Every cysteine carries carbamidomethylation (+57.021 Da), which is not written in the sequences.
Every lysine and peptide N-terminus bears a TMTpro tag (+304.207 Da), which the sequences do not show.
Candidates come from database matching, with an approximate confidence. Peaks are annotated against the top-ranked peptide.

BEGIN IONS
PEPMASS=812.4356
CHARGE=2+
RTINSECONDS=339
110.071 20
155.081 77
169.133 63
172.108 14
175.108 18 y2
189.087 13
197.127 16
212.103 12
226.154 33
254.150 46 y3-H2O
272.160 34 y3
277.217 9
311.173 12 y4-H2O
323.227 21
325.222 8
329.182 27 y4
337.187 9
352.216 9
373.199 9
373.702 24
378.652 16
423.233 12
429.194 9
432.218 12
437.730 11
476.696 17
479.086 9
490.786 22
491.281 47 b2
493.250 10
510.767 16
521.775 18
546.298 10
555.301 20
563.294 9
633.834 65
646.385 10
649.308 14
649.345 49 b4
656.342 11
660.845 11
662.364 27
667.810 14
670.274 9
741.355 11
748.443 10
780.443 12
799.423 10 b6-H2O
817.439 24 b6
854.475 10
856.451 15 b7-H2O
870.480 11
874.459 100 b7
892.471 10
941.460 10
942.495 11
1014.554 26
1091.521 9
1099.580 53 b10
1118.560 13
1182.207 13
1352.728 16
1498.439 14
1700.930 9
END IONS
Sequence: GETGPAGPAGPVGPVG
Confidence: very high
Next best: nothing close
Formula: C65[13C]7H115N17[15N]2O23; Precursor error: -1.4 ppm; Matched intensity: 33%; Species: Homo sapiens; Observed mass: 1622.857 Da; Order not shown by the fragments: G1-E2, T3-G4, P5-A6, P8-G10, P11-V12, V15-G16

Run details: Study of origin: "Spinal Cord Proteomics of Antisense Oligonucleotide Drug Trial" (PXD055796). Sample source (organism): Homo sapiens. Proteolysis was carried out with trypsin. Precursors were fragmented using HCD; instrument: Orbitrap Astral.